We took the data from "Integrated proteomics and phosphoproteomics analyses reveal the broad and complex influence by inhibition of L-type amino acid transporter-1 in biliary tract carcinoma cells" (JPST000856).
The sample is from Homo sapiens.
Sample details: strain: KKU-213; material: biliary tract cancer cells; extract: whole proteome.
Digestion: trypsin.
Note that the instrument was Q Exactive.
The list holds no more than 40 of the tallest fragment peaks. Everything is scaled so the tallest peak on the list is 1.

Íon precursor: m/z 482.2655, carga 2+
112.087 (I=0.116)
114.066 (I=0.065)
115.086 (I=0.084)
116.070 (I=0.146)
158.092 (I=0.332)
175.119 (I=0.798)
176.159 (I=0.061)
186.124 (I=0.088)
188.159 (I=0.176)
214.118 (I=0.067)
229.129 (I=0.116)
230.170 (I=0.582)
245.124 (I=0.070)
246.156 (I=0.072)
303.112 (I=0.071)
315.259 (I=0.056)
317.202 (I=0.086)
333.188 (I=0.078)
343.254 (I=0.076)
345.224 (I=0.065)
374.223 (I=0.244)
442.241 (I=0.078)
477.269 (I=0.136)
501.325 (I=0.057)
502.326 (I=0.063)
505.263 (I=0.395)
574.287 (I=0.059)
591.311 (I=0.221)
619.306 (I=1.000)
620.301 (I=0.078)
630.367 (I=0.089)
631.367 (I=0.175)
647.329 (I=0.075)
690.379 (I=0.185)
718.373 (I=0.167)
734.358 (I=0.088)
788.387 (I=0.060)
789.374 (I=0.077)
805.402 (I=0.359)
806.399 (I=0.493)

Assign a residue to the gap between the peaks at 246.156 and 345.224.
The gap amounts to 99.068; the matching residue is valine (V) at residue mass 99.068.

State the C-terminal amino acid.
It is arginine (R).

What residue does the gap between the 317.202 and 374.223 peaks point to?
The difference is 57.021, which corresponds to glycine (G), residue mass 57.021.

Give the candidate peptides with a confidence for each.
(+229.16)-SGMNVAR [confident]

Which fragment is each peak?
619.306: b4
175.119: y1
230.170: tag ion
505.263: b3
158.092: y1-NH3
374.223: b2
591.311: a4
690.379: a5
718.373: b5
477.269: a3
229.129: y2-NH3
112.087: imm R-NH3
186.124: int. NV-CO
317.202: b1
442.241: y4-NH3
647.329: y6
246.156: y2
303.112: int. GMN
214.118: int. NV
345.224: y3
Probable second peptide in the scan: (+229.16)-IASEASR (2+, m/z 481.78): y3 333.188, b3 501.325, y6 620.301, b4 630.367